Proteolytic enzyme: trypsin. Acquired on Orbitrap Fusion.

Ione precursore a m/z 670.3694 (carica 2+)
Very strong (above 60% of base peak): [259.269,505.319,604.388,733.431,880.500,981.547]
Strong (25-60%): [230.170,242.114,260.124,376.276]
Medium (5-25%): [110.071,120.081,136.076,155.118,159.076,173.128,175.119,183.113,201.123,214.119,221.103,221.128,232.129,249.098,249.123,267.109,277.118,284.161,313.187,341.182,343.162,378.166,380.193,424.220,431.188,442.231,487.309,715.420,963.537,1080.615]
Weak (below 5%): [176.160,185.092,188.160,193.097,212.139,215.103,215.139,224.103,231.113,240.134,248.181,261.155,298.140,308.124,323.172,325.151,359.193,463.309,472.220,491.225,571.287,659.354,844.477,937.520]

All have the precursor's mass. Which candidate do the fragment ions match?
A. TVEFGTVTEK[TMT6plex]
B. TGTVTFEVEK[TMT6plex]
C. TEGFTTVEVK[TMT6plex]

TGTVTFEVEK[TMT6plex], listed as B.

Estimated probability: 0.99
Fragment assignments: y1 at 376.276, y2 at 505.319, y3 at 604.388, y4 at 733.431, y5 at 880.500, y6 at 981.547, y7 at 1080.615, b2 at 159.076, b3 at 260.124, b4 at 359.193, y2-H2O at 487.309, y4-H2O at 715.420, y6-H2O at 963.537, b3-H2O at 242.114, b4-H2O at 341.182, b5-H2O at 442.231, a3 at 232.129, int. TV-CO at 173.128, int. TV-H2O at 183.113, int. TV at 201.123, int. TF-CO at 221.128, int. TF-H2O at 231.113, int. TF at 249.123, int. FE at 277.118, int. TFE at 378.166, imm. F at 120.081, intact tag at 230.170